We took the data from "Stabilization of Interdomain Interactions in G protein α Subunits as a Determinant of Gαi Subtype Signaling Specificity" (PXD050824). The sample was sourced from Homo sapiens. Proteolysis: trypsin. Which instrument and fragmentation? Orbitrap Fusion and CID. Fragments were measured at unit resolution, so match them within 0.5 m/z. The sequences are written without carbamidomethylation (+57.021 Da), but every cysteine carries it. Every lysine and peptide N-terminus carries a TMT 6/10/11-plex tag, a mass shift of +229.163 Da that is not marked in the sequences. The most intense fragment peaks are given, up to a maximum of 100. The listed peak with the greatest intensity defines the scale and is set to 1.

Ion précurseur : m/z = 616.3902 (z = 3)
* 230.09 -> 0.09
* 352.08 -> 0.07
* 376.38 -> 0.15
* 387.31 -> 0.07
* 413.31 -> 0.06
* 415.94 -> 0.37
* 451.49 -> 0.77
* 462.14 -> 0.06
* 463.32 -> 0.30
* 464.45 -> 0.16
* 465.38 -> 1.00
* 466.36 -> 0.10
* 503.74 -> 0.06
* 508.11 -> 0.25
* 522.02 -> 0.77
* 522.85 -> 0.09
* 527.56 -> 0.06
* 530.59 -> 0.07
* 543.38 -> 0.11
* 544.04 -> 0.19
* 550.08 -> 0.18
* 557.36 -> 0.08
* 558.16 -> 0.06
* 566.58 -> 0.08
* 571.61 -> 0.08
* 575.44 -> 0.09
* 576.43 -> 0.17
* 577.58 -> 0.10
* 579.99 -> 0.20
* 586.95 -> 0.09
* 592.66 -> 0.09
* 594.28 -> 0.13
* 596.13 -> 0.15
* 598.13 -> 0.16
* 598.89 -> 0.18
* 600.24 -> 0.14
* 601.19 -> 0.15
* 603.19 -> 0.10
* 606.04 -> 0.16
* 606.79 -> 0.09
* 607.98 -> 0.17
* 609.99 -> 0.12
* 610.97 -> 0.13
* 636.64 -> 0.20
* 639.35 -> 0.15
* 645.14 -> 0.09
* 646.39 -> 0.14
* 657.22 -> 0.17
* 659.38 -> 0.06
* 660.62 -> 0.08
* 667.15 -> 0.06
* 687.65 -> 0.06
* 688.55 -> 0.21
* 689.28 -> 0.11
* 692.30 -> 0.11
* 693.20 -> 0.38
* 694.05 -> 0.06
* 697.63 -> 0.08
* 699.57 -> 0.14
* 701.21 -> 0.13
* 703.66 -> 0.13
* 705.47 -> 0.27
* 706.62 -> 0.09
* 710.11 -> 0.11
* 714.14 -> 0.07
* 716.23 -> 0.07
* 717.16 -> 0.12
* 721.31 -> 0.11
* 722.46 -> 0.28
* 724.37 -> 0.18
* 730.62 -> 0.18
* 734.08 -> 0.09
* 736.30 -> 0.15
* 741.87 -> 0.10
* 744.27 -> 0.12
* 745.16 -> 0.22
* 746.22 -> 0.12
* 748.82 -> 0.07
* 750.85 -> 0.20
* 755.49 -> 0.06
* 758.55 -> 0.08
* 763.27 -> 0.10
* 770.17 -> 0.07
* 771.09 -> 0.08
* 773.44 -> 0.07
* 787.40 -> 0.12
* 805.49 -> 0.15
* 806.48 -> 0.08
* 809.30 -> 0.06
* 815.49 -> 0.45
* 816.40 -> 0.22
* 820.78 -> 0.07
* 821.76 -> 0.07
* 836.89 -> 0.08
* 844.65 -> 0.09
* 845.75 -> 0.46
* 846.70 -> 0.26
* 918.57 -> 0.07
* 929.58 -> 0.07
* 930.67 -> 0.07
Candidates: {"SATKQPSILSK": "toss-up"}
Neutral mass: 1846.149 Da
Peak labels:
* 376.38 = y1
* 463.32 = y2
* 576.43 = y3
* 579.99 = b7^2+
* 636.64 = b8^2+
* 693.20 = b9^2+
* 730.62 = y9^2+
* 758.55 = y5-H2O